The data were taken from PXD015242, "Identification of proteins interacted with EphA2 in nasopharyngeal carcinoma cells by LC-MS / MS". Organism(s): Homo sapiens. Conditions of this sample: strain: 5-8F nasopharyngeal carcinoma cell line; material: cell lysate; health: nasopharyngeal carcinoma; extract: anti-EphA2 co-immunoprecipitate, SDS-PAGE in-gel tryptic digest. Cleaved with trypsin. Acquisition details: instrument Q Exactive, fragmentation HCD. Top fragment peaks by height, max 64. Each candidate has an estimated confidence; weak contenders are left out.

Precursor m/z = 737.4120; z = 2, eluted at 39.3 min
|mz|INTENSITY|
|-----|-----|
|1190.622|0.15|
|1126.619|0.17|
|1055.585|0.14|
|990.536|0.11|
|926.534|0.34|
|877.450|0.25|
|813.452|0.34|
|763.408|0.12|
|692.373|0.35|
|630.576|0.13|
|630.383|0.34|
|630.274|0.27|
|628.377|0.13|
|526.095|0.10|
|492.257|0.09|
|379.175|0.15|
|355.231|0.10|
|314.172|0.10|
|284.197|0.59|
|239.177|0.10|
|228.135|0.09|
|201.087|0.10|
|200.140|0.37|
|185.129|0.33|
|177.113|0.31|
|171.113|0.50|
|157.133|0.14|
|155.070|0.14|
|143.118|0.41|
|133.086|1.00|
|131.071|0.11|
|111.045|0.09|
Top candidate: AVLAELNASLLGM(+15.99)R
Certainty: secure, 99%
Error: +5.0 ppm
Share of listed intensity explained: 53%
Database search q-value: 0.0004
Neutral mass: 1472.809 Da
Order taken from the database: A1-V2, S9-L10, G12-R14
Ions assigned:
* 379.18 = y3
* 492.26 = y4
* 692.37 = y6
* 763.41 = y7
* 877.45 = y8
* 990.54 = y9
* 1190.62 = y11
* 171.11 = b2
* 284.20 = b3
* 355.23 = b4
* 628.38 = y6-CH4SO
* 813.45 = y8-CH4SO
* 926.53 = y9-CH4SO
* 1055.59 = y10-CH4SO
* 1126.62 = y11-CH4SO
* 143.12 = a2
* 314.17 = internal LAE